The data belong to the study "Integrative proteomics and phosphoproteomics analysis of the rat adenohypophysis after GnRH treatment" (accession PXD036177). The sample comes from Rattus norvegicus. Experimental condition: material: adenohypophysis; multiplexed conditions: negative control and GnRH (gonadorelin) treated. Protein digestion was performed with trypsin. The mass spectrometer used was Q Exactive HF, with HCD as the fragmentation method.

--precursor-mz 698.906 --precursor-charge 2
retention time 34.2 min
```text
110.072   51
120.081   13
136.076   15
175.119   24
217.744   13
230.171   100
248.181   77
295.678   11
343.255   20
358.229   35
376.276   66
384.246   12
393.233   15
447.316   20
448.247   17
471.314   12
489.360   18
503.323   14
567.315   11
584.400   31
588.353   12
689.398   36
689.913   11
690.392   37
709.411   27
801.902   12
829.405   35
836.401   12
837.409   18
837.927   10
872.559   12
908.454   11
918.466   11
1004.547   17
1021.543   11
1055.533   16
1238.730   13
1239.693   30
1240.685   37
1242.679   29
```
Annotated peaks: 376.28 y1 +K[TMT6plex] | 489.36 y2 +L | 393.23 b1 +[TMT6plex]-Y | 908.45 b5 | 1021.54 b6 +L | 690.39 p-17^2+ | 136.08 imm Y | 230.17 intact tag
Ranked matches:
1. [TMT6plex]-YNC[Carbamidomethyl]QLLK[TMT6plex] [low]
Neutral mass: 1395.797 Da